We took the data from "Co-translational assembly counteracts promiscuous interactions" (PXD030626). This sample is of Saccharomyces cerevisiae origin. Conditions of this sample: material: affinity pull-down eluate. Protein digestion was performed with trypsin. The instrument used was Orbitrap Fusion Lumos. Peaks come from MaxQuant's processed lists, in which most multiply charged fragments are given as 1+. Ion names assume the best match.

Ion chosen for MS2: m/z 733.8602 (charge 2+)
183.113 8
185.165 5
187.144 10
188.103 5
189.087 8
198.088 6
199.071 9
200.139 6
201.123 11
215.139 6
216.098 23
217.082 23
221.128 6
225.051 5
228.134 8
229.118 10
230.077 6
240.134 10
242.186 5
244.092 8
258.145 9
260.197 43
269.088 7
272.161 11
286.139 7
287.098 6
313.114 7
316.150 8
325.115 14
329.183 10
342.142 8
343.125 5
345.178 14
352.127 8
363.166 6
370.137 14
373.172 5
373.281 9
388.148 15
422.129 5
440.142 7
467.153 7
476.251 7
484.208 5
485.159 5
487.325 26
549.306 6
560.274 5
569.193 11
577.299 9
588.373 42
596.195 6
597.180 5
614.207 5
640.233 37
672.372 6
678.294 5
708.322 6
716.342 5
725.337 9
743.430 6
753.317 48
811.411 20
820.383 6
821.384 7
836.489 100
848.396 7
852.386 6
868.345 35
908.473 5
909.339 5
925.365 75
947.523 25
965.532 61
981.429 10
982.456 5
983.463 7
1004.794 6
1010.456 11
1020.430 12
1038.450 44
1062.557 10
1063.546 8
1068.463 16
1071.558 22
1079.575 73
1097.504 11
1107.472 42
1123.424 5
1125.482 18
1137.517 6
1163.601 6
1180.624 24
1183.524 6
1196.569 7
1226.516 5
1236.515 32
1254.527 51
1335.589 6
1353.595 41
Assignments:
260.197,y2 +LK
373.281,y3 +I
487.325,y4 +N
588.373,y5 +T
836.489,y7 +TF
965.532,y8 +E
1079.575,y9 +N
1180.624,y10 +T
287.098,b3 +GDN
388.148,b4 +T
242.186,y2-H2O
947.523,y8-H2O
1062.557,y9-NH3
1163.601,y10-NH3
269.088,b3-H2O
370.137,b4-H2O
485.159,b5-NH3
614.207,b6-NH3
329.183,int. TNI
363.166,int. FTN
476.251,int. FTNI
Best hit: GDNTNETFTNILK
Estimated probability: 0.99
Modified residues: none | Calculated mass: 1465.7049 Da | Precursor mass error: +0.7 ppm | Backbone bonds with an ion: 8 of 12 | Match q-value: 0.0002 | From protein: Flippase kinase 1 (FPK1, P53739) | Position in protein: 719-731 | Species: Saccharomyces cerevisiae | Observed mass: 1465.706 Da | Residues the ladder does not order: G1-N3, T7-F8, L12-K13